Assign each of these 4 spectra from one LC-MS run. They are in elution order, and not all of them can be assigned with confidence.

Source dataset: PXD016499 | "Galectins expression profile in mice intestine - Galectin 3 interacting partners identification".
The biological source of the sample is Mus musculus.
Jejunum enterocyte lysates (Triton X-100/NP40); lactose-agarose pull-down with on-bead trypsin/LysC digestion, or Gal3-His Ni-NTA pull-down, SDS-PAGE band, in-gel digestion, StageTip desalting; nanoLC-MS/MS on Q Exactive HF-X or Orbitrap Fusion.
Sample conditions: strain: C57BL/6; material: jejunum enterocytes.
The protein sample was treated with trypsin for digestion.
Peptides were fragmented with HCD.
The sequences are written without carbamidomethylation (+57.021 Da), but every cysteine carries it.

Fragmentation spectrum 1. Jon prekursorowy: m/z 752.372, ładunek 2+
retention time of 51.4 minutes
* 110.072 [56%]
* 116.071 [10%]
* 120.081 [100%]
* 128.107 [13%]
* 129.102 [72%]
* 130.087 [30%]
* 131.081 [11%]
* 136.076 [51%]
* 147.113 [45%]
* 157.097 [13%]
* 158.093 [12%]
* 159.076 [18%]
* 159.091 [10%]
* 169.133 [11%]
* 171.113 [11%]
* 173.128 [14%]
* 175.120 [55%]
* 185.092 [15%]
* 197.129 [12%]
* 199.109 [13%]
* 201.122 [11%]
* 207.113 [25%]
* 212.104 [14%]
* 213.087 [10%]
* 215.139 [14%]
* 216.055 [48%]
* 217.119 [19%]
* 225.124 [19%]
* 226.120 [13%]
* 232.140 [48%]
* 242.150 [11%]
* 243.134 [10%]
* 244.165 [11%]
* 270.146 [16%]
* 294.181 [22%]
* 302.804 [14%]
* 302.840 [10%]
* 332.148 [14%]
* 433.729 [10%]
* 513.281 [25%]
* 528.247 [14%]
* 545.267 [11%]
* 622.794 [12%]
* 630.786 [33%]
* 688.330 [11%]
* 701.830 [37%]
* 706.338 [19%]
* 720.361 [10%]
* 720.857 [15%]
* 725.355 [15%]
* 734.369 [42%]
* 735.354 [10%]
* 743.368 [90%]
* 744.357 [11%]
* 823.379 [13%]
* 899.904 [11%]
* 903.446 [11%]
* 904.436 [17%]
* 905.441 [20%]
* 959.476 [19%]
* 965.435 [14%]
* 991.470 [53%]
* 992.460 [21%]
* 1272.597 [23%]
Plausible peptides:
  [Acetyl]-LSNRPAFMPSEGR (85%)
Theoretical neutral mass: 1502.7300 Da
Explained intensity: 36%
Cleavages seen: 6 of 12
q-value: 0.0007
Measured neutral mass: 1502.729 Da
Labelled peaks:
* 110.072 [56%] ?
* 116.071 [10%] ?
* 120.081 [100%] immonium F
* 128.107 [13%] a1
* 129.102 [72%] ?
* 130.087 [30%] ?
* 131.081 [11%] ?
* 136.076 [51%] ?
* 147.113 [45%] ?
* 157.097 [13%] ?
* 158.093 [12%] y1-NH3
* 159.076 [18%] ?
* 159.091 [10%] ?
* 169.133 [11%] ?
* 171.113 [11%] ?
* 173.128 [14%] ?
* 175.120 [55%] y1
* 185.092 [15%] ?
* 197.129 [12%] ?
* 199.109 [13%] ?
* 201.122 [11%] ?
* 207.113 [25%] ?
* 212.104 [14%] ?
* 213.087 [10%] ?
* 215.139 [14%] a2
* 216.055 [48%] ?
* 217.119 [19%] ?
* 225.124 [19%] b2-H2O
* 226.120 [13%] ?
* 232.140 [48%] y2
* 242.150 [11%] ?
* 243.134 [10%] b2
* 244.165 [11%] ?
* 270.146 [16%] ?
* 294.181 [22%] ?
* 302.804 [14%] ?
* 302.840 [10%] ?
* 332.148 [14%] ?
* 433.729 [10%] ?
* 513.281 [25%] b4
* 528.247 [14%] y5-NH3
* 545.267 [11%] y5
* 622.794 [12%] y11-NH3++
* 630.786 [33%] ?
* 688.330 [11%] ?
* 701.830 [37%] ?
* 706.338 [19%] ?
* 720.361 [10%] ?
* 720.857 [15%] ?
* 725.355 [15%] ?
* 734.369 [42%] ?
* 735.354 [10%] ?
* 743.368 [90%] parent-H2O++
* 744.357 [11%] ?
* 823.379 [13%] y7
* 899.904 [11%] ?
* 903.446 [11%] ?
* 904.436 [17%] ?
* 905.441 [20%] ?
* 959.476 [19%] b8
* 965.435 [14%] ?
* 991.470 [53%] y9
* 992.460 [21%] ?
* 1272.597 [23%] b11

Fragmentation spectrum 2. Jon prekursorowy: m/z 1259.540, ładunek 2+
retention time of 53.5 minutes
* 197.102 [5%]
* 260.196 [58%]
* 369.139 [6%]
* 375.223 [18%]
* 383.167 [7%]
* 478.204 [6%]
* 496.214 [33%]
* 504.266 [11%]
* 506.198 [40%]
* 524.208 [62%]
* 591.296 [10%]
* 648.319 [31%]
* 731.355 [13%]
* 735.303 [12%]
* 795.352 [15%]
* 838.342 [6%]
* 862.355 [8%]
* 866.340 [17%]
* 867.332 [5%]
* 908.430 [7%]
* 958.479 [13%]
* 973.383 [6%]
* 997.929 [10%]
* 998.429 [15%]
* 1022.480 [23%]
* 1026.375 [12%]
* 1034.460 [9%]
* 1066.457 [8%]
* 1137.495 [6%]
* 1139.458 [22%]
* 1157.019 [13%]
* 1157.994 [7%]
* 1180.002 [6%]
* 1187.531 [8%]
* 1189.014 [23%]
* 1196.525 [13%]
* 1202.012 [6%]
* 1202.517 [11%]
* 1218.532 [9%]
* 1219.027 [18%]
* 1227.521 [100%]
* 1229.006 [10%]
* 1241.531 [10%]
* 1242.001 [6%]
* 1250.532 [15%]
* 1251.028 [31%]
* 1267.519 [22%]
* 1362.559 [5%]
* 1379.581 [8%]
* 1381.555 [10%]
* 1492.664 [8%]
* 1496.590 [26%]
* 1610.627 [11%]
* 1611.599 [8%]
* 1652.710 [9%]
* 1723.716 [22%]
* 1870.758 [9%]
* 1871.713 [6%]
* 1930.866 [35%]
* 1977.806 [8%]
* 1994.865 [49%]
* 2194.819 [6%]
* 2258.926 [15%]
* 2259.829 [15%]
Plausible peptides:
  [Delta:H(2)C(2)]-DGTSHPNMCLQNDNLM[Oxidation]GSEDLK (60%)
Measured neutral mass: 2517.065 Da
Labelled peaks:
* 197.102 [5%] ?
* 260.196 [58%] y2
* 369.139 [6%] b4-H2O
* 375.223 [18%] y3
* 383.167 [7%] int(GTSH)
* 478.204 [6%] ?
* 496.214 [33%] a5
* 504.266 [11%] y4
* 506.198 [40%] b5-H2O
* 524.208 [62%] b5
* 591.296 [10%] y5
* 648.319 [31%] y6
* 731.355 [13%] y7-CH4SO
* 735.303 [12%] b7
* 795.352 [15%] y7
* 838.342 [6%] ?
* 862.355 [8%] b15++
* 866.340 [17%] b8
* 867.332 [5%] ?
* 908.430 [7%] y8
* 958.479 [13%] y9-CH4SO
* 973.383 [6%] ?
* 997.929 [10%] y17++
* 998.429 [15%] y17++ isotope
* 1022.480 [23%] y9
* 1026.375 [12%] b9
* 1034.460 [9%] y18-CH4SO++
* 1066.457 [8%] y18++
* 1137.495 [6%] y10
* 1139.458 [22%] b10
* 1157.019 [13%] y21-CH4SO++
* 1157.994 [7%] ?
* 1180.002 [6%] y21-H2O++
* 1187.531 [8%] ?
* 1189.014 [23%] y21++
* 1196.525 [13%] ?
* 1202.012 [6%] ?
* 1202.517 [11%] ?
* 1218.532 [9%] ?
* 1219.027 [18%] ?
* 1227.521 [100%] ?
* 1229.006 [10%] ?
* 1241.531 [10%] ?
* 1242.001 [6%] ?
* 1250.532 [15%] parent-H2O++
* 1251.028 [31%] parent-NH3++
* 1267.519 [22%] b11
* 1362.559 [5%] y12-NH3
* 1379.581 [8%] ?
* 1381.555 [10%] b12
* 1492.664 [8%] ?
* 1496.590 [26%] b13
* 1610.627 [11%] b14
* 1611.599 [8%] ?
* 1652.710 [9%] y14
* 1723.716 [22%] b15
* 1870.758 [9%] b16
* 1871.713 [6%] ?
* 1930.866 [35%] y17-CH4SO
* 1977.806 [8%] y17-NH3
* 1994.865 [49%] y17
* 2194.819 [6%] ?
* 2258.926 [15%] ?
* 2259.829 [15%] ?

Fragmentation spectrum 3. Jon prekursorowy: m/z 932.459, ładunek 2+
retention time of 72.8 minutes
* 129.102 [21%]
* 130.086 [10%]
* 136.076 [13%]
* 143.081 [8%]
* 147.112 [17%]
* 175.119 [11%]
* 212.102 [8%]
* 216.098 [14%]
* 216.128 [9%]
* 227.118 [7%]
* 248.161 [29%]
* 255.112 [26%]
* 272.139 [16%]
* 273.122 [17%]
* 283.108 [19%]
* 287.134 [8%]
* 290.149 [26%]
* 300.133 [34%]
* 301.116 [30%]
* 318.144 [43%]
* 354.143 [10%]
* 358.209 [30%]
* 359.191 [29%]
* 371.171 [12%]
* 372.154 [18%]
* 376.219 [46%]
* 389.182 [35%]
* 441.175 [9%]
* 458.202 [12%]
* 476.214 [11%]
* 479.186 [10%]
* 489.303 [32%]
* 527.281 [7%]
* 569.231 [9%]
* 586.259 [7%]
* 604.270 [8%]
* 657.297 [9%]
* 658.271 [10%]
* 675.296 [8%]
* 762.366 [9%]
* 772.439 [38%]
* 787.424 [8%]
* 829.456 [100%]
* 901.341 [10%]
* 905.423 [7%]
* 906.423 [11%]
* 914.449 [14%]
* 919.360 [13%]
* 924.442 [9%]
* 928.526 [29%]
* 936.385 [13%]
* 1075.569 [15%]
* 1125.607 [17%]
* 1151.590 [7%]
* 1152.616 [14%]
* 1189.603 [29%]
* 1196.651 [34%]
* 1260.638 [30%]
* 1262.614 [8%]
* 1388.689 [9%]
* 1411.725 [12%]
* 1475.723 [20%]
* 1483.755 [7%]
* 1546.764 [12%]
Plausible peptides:
  [Acetyl]-QFASQANM[Oxidation]VGPWIQTK (35%)
Measured neutral mass: 1862.903 Da
Labelled peaks:
* 129.102 [21%] y1-H2O
* 130.086 [10%] y1-NH3
* 136.076 [13%] ?
* 143.081 [8%] a1
* 147.112 [17%] y1
* 175.119 [11%] ?
* 212.102 [8%] ?
* 216.098 [14%] int(SQ)
* 216.128 [9%] ?
* 227.118 [7%] ?
* 248.161 [29%] y2
* 255.112 [26%] ?
* 272.139 [16%] ?
* 273.122 [17%] ?
* 283.108 [19%] ?
* 287.134 [8%] int(ASQ)
* 290.149 [26%] a2
* 300.133 [34%] b2-H2O
* 301.116 [30%] b2-NH3
* 318.144 [43%] b2
* 354.143 [10%] ?
* 358.209 [30%] y3-H2O
* 359.191 [29%] y3-NH3
* 371.171 [12%] b3-H2O
* 372.154 [18%] b3-NH3
* 376.219 [46%] y3
* 389.182 [35%] b3
* 441.175 [9%] ?
* 458.202 [12%] b4-H2O
* 476.214 [11%] b4
* 479.186 [10%] ?
* 489.303 [32%] y4
* 527.281 [7%] ?
* 569.231 [9%] ?
* 586.259 [7%] b5-H2O
* 604.270 [8%] b5
* 657.297 [9%] b6-H2O
* 658.271 [10%] ?
* 675.296 [8%] ?
* 762.366 [9%] ?
* 772.439 [38%] y6
* 787.424 [8%] ?
* 829.456 [100%] y7
* 901.341 [10%] ?
* 905.423 [7%] ?
* 906.423 [11%] ?
* 914.449 [14%] ?
* 919.360 [13%] b8-NH3
* 924.442 [9%] ?
* 928.526 [29%] y8
* 936.385 [13%] b8
* 1075.569 [15%] y9
* 1125.607 [17%] y10-CH4SO
* 1151.590 [7%] ?
* 1152.616 [14%] ?
* 1189.603 [29%] y10
* 1196.651 [34%] ?
* 1260.638 [30%] y11
* 1262.614 [8%] ?
* 1388.689 [9%] y12
* 1411.725 [12%] y13-CH4SO
* 1475.723 [20%] y13
* 1483.755 [7%] ?
* 1546.764 [12%] y14

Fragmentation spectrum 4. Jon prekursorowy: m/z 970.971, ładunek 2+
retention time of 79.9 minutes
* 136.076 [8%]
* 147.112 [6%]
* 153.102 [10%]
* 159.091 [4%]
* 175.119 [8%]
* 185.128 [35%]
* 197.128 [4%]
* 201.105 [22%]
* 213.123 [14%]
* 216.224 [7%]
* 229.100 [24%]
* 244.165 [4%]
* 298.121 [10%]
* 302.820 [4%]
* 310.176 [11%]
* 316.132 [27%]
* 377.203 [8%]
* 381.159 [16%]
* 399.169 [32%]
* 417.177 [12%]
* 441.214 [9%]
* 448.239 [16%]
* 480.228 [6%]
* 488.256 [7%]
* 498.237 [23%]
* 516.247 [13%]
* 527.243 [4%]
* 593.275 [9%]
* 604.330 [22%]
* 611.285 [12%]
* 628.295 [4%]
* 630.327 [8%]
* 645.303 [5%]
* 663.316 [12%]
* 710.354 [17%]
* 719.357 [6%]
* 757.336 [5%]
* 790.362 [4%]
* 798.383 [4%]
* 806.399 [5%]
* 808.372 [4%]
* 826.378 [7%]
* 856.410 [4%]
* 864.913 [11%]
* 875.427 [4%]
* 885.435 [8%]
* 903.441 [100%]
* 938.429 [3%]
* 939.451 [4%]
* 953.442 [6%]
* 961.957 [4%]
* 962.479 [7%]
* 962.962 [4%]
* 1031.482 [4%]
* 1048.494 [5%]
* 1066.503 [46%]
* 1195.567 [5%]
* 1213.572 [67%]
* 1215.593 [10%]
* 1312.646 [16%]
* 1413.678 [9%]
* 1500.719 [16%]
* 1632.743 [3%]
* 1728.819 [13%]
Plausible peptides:
  [Delta:H(2)C(2)]-SVPMSTVFYPSDGVATEK (85%)
Theoretical neutral mass: 1939.9237 Da
Explained intensity: 73%
Cleavages seen: 13 of 17
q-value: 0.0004
From protein: Transketolase (Tkt, P40142)
Organism: Mus musculus
Measured neutral mass: 1939.927 Da
Labelled peaks:
* 136.076 [8%] immonium Y
* 147.112 [6%] y1
* 153.102 [10%] ?
* 159.091 [4%] ?
* 175.119 [8%] ?
* 185.128 [35%] a2
* 197.128 [4%] int(VP)
* 201.105 [22%] int(PM-CO)
* 213.123 [14%] b2
* 216.224 [7%] ?
* 229.100 [24%] int(PM)
* 244.165 [4%] ?
* 298.121 [10%] int(PMS-H2O)
* 302.820 [4%] ?
* 310.176 [11%] b3
* 316.132 [27%] int(PMS)
* 377.203 [8%] y3
* 381.159 [16%] ?
* 399.169 [32%] ?
* 417.177 [12%] int(PMST)
* 441.214 [9%] b4
* 448.239 [16%] y4
* 480.228 [6%] ?
* 488.256 [7%] ?
* 498.237 [23%] ?
* 516.247 [13%] int(PMSTV)
* 527.243 [4%] int(PSDGVA)
* 593.275 [9%] ?
* 604.330 [22%] y6
* 611.285 [12%] b6-H2O
* 628.295 [4%] ?
* 630.327 [8%] ?
* 645.303 [5%] ?
* 663.316 [12%] int(PMSTVF)
* 710.354 [17%] b7-H2O
* 719.357 [6%] y7
* 757.336 [5%] ?
* 790.362 [4%] ?
* 798.383 [4%] ?
* 806.399 [5%] ?
* 808.372 [4%] ?
* 826.378 [7%] ?
* 856.410 [4%] ?
* 864.913 [11%] y16++
* 875.427 [4%] b8
* 885.435 [8%] y9-H2O
* 903.441 [100%] y9
* 938.429 [3%] ?
* 939.451 [4%] ?
* 953.442 [6%] ?
* 961.957 [4%] parent-H2O++
* 962.479 [7%] ?
* 962.962 [4%] ?
* 1031.482 [4%] ?
* 1048.494 [5%] y10-H2O
* 1066.503 [46%] y10
* 1195.567 [5%] y11-H2O
* 1213.572 [67%] y11
* 1215.593 [10%] ?
* 1312.646 [16%] y12
* 1413.678 [9%] y13
* 1500.719 [16%] y14
* 1632.743 [3%] ?
* 1728.819 [13%] y16